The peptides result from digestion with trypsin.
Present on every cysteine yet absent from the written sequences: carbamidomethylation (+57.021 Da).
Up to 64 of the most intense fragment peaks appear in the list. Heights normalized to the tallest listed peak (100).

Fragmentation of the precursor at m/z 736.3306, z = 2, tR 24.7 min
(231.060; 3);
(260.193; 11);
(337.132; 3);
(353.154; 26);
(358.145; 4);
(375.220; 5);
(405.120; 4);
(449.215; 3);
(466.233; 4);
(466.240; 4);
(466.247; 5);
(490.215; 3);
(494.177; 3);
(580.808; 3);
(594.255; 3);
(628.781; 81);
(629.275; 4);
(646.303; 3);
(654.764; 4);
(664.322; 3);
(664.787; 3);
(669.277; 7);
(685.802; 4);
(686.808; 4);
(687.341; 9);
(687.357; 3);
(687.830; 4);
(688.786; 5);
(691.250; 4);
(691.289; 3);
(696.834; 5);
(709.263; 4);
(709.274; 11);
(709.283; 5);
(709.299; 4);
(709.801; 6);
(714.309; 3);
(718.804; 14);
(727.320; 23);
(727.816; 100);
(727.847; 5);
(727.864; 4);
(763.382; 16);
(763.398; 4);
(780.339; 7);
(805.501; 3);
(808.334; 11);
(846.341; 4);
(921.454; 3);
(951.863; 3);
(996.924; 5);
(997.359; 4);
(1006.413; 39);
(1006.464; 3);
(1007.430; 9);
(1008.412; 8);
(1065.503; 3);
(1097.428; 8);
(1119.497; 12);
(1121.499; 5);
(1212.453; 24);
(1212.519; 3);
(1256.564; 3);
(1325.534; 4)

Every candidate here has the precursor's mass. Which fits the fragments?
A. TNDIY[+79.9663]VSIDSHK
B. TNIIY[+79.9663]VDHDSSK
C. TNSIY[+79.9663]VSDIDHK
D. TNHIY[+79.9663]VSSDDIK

D, which is TNHIY[+79.9663]VSSDDIK.

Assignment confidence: firm
Peak labels: 260.193 -> y2, 375.220 -> y3, 664.322 -> y6, 763.382 -> y7, 1006.413 -> y8, 1119.497 -> y9, 1256.564 -> y10, 628.781 -> y10^2, 685.802 -> y11^2, 353.154 -> b3, 466.240 -> b4, 709.274 -> b5, 808.334 -> b6, 1097.428 -> b9, 1212.453 -> b10, 1325.534 -> b11, 646.303 -> y6-H2O, 449.215 -> b4-NH3, 691.250 -> b5-H2O, 654.764 -> b11-NH3^2, 780.339 -> a6, 687.341 -> prec-H3PO4^2, 727.320 -> prec-H2O^2, 727.816 -> prec-NH3^2, 231.060 -> internal DD, 494.177 -> internal HIY[+79.9663]